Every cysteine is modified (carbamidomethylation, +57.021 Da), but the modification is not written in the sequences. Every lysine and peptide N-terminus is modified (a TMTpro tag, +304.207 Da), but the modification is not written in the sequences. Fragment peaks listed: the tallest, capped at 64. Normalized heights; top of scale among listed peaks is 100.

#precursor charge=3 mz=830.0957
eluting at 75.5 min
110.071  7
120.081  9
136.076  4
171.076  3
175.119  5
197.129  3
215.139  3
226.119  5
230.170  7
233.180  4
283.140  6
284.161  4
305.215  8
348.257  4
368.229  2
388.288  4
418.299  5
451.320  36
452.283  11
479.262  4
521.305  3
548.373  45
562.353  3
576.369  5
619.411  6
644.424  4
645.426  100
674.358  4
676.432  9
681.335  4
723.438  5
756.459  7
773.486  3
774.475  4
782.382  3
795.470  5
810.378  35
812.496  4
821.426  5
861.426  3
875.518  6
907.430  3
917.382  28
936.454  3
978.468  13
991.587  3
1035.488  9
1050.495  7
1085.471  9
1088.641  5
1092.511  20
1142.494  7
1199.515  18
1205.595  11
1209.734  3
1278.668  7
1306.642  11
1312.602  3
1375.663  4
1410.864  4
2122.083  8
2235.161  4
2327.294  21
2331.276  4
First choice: unknown

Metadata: The sample is from Rattus norvegicus. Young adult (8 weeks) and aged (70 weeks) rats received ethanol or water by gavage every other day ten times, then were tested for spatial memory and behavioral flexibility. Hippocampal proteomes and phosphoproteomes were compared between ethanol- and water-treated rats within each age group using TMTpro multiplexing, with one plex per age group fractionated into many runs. Conditions of this sample: material: hippocampus; time: aged (70 weeks old at start); tmt mix: ethanol gavage and water gavage rats; fraction: 3. The protease here was trypsin. The instrument was Q Exactive HF.